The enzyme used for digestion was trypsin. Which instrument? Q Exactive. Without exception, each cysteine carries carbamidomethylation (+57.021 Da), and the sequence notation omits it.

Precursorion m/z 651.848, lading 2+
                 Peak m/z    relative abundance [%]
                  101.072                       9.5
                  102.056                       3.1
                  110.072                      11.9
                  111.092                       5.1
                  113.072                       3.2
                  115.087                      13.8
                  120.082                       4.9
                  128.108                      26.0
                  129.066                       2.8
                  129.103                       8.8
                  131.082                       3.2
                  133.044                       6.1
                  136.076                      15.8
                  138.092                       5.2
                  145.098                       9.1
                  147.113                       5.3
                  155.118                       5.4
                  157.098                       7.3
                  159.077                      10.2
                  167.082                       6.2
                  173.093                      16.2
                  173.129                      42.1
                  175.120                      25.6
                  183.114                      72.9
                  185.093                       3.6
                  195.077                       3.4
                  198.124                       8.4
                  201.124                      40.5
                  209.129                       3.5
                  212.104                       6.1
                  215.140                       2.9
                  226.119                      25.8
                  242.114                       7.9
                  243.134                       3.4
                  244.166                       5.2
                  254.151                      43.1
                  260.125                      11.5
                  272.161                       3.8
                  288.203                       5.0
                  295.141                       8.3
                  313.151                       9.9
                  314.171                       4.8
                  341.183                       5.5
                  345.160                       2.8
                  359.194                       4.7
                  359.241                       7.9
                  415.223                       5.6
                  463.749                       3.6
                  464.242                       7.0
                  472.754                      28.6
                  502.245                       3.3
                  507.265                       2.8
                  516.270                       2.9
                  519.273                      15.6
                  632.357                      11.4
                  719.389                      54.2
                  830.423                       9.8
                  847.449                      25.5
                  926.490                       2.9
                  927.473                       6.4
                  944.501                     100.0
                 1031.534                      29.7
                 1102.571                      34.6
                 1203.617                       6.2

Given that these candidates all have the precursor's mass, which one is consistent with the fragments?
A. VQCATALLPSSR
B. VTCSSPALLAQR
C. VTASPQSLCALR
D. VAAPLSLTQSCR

C: VTASPQSLCALR.

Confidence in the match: 99%
What each peak is:
175.120  y1
288.203  y2
359.241  y3
519.273  y4
632.357  y5
719.389  y6
847.449  y7
944.501  y8
472.754  y8 2+
1031.534  y9
516.270  y9 2+
1102.571  y10
1203.617  y11
201.124  b2
272.161  b3
359.194  b4
502.245  y4-NH3
830.423  y7-NH3
415.223  y7-H2O 2+
926.490  y8-H2O
927.473  y8-NH3
463.749  y8-H2O 2+
464.242  y8-NH3 2+
507.265  y9-H2O 2+
183.114  b2-H2O
254.151  b3-H2O
341.183  b4-H2O
173.129  a2
244.166  a3
131.082  internal AS-CO
145.098  internal TA-CO
157.098  internal SP-CO
159.077  internal AS
167.082  internal SP-H2O
173.093  internal TA
185.093  internal SP
198.124  internal PQ-CO
226.119  internal PQ
242.114  internal TAS-H2O
260.125  internal TAS
295.141  internal SPQ-H2O
313.151  internal SPQ
345.160  internal LCA
101.072  immonium Q
133.044  immonium C(cam)